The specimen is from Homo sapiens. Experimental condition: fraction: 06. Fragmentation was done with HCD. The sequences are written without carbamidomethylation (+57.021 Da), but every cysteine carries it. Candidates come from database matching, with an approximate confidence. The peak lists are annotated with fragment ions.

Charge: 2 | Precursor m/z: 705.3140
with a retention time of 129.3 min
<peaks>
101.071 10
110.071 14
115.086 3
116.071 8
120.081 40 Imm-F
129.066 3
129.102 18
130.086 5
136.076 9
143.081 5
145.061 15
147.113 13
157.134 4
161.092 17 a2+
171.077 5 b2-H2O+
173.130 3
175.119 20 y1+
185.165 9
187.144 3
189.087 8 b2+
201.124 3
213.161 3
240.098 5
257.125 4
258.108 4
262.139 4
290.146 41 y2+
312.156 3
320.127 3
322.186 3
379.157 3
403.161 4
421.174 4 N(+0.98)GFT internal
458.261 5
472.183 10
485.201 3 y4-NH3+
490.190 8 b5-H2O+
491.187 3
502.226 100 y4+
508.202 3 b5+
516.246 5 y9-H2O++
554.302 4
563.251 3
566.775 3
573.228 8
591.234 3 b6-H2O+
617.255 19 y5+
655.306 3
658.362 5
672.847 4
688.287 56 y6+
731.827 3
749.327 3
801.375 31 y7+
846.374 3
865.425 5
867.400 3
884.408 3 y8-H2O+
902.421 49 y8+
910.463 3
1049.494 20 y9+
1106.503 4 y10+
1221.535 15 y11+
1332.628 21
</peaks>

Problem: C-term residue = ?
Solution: That is arginine (R).

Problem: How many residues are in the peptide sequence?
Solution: It contains 13 residues.

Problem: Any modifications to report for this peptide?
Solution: Yes, as follows: deamidation on N3.

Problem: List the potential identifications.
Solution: TSN(+0.98)GFTIADPDDR (prob. 0.99)

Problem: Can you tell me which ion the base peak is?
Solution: m/z 502.226 is labelled y4+, which refers to the last 4 residues (PDDR), charge 1+.

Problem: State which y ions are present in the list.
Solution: y1, y2, y4, y5, y6, y7, y8, y9, y10 and y11.